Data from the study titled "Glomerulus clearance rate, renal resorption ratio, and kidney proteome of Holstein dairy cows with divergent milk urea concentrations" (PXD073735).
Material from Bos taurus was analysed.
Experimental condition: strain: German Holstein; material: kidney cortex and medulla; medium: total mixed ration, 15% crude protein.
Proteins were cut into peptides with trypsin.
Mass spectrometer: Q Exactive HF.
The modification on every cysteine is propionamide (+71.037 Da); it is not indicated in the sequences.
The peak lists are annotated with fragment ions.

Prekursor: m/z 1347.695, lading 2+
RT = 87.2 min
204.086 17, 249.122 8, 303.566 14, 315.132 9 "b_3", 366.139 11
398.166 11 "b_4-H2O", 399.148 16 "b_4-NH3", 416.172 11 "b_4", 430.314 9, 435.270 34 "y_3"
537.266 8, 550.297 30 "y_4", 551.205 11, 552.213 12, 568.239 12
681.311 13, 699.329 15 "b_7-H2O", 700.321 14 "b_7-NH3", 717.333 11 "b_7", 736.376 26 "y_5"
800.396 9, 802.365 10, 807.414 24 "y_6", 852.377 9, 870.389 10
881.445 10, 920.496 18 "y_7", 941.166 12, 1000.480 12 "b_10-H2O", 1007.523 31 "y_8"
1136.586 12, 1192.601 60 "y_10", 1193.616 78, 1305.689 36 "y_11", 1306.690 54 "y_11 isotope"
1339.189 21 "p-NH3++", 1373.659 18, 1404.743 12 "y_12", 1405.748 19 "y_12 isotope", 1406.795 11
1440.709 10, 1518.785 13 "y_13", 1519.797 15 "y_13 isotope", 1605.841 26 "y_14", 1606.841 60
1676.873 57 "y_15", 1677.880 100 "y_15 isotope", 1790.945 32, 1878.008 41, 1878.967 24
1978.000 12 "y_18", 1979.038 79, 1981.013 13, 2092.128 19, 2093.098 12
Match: QDATSTITSIASNVIGQSLAWDFIR [almost certain, 99%]
Explained intensity: 54%
Source protein: Aminopeptidase N (ANPEP, P79098)
Location: 856-880
Protein's organism: Bos taurus
Order not shown by the fragments: Q1-A3, S5-I7, T8-I10, G16-Q17, F23-R25